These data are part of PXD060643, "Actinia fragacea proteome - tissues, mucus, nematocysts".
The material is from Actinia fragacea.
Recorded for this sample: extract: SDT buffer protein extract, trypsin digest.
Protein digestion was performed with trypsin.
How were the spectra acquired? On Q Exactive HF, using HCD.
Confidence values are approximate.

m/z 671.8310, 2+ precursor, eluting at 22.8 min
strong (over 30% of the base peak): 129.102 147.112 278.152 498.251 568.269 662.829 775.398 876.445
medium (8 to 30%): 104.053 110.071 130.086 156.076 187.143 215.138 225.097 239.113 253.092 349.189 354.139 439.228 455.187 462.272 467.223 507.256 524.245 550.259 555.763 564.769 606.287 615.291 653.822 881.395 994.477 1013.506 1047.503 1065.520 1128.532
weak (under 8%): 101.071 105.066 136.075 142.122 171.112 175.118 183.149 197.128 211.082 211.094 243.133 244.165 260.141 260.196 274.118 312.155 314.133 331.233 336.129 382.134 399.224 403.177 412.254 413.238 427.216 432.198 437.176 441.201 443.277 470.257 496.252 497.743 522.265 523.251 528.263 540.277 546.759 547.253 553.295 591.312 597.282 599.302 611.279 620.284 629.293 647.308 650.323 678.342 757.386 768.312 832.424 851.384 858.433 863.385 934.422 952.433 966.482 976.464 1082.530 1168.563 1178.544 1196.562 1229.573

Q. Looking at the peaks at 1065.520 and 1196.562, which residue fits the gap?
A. Spacing 131.042 -> methionine (M), residue mass 131.040.

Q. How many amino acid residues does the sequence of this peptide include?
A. Residue count: 12.

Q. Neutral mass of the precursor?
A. The m/z less the proton mass (1.00728), all multiplied by 2, is 1341.647 Da.

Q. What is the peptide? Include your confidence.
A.
* ITDHTPSELAMK: probable, 90%

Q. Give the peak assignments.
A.
ion	m/z
imm(M)	104.053
imm(H)	110.071
y1-H2O	129.102
y1-NH3	130.086
y1	147.112
a2	187.143
b2-H2O	197.128
b2	215.138
internal DH-CO	225.097
internal HT	239.113
internal EL	243.133
internal DH	253.092
y2-H2O	260.141
y2	278.152
b3-H2O	312.155
internal PSE	314.133
internal TDH-H2O	336.129
y3	349.189
internal TDH	354.139
internal PSEL	427.216
b8-H2O^2	432.198
a4	439.228
b8^2	441.201
internal TDHT	455.187
y4	462.272
b4	467.223
b9^2	497.743
y9-H2O^2	498.251
y9^2	507.256
a5	540.277
b5-H2O	550.259
y10-H2O^2	555.763
y10^2	564.769
b5	568.269
y5	591.312
y11-H2O^2	606.287
y11^2	615.291
internal PSELAM	629.293
b6-H2O	647.308
precursor-H2O^2	662.829
y6	678.342
y7-H2O	757.386
y7	775.398
y8-H2O	858.433
b8-H2O	863.385
y8	876.445
b8	881.395
a9	966.482
b9-H2O	976.464
b9	994.477
y9	1013.506
b10-H2O	1047.503
b10	1065.520
y10	1128.532
a11	1168.563
b11-H2O	1178.544
b11	1196.562
y11	1229.573

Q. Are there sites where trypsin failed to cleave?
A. There are none.

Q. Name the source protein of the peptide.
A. Fructose-bisphosphate aldolase (LOC116288771, A0A6P8H7K2, Actinia tenebrosa), residues 151 to 162.

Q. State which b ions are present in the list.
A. b2, b4, b5, b8, b9, b10 and b11.

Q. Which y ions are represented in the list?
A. y1, y2, y3, y4, y5, y6, y7, y8, y9, y10 and y11.